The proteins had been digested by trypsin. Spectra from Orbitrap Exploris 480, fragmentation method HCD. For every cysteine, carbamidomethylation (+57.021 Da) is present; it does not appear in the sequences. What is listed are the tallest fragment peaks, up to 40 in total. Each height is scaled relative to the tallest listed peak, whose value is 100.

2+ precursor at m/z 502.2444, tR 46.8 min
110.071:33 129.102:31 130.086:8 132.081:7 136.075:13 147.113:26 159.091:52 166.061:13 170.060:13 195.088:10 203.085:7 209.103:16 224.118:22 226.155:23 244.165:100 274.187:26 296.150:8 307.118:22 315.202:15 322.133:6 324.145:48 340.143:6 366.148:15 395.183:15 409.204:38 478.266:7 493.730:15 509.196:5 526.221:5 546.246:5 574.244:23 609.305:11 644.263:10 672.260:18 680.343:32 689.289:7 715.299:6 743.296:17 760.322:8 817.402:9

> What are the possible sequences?
WHAMYAPK (0.99)

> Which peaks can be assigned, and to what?
110.071  H immonium
129.102  y1-H2O
130.086  y1-NH3
136.075  Y immonium
147.113  y1
159.091  W immonium
203.085  internal-AM
209.103  internal-HA
226.155  y2-H2O
244.165  y2
296.150  a2
315.202  y3
324.145  b2
340.143  internal-HAM
366.148  internal-AMY
395.183  b3
409.204  y7²⁺
478.266  y4
493.730  parent-NH3²⁺
526.221  b4
609.305  y5
680.343  y6
689.289  b5
760.322  b6
817.402  y7

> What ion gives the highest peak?
Ion y2 is the peak at m/z 244.165: the last 2 residues (PK), charge 1+.

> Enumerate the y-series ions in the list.
y1, y2, y3, y4, y5, y6 and y7.

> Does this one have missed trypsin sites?
No, none.